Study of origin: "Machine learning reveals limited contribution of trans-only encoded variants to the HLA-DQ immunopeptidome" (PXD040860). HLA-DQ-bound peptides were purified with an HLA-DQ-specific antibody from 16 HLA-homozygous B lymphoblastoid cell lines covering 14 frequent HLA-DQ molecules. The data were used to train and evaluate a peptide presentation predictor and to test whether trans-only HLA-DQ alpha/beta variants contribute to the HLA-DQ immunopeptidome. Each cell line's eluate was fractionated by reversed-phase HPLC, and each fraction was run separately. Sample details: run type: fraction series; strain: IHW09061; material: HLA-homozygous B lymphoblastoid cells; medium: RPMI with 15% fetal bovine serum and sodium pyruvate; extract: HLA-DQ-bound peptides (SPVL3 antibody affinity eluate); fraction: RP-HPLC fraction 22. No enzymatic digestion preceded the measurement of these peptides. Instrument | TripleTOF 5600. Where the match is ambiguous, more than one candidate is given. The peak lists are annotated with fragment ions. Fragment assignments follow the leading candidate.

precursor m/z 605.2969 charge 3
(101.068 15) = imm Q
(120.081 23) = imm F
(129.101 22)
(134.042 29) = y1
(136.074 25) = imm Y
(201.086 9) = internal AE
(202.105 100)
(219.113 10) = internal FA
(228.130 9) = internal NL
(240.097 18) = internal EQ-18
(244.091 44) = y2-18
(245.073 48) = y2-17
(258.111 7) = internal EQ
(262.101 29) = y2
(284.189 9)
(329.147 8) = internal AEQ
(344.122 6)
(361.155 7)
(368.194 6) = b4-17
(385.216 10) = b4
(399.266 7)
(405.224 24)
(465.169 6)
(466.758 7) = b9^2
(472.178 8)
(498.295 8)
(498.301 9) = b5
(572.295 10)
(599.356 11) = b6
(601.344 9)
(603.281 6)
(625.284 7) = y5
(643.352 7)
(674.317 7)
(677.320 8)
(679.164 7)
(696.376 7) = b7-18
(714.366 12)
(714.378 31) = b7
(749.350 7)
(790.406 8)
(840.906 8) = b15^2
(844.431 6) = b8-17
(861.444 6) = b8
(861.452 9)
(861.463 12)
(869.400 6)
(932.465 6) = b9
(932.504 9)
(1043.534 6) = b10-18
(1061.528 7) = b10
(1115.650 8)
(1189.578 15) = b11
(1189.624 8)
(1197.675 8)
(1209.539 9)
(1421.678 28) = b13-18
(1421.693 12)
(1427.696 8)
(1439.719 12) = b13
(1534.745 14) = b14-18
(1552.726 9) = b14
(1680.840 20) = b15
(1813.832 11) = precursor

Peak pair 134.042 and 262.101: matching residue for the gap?
The match is glutamine (Q): gap 128.059, residue mass 128.059.

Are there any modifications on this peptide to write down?
Negative.

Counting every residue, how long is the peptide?
Residues: 16.

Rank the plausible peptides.
AAKNLTDFAEQYSIQD, probability 99%

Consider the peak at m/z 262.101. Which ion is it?
The ion observed at m/z 262.101 is y2. It represents the last 2 residues (QD), charge 1+.

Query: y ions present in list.
y1, y2 and y5.

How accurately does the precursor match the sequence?
Calculated m/z: 605.2916; error: +8.7 ppm.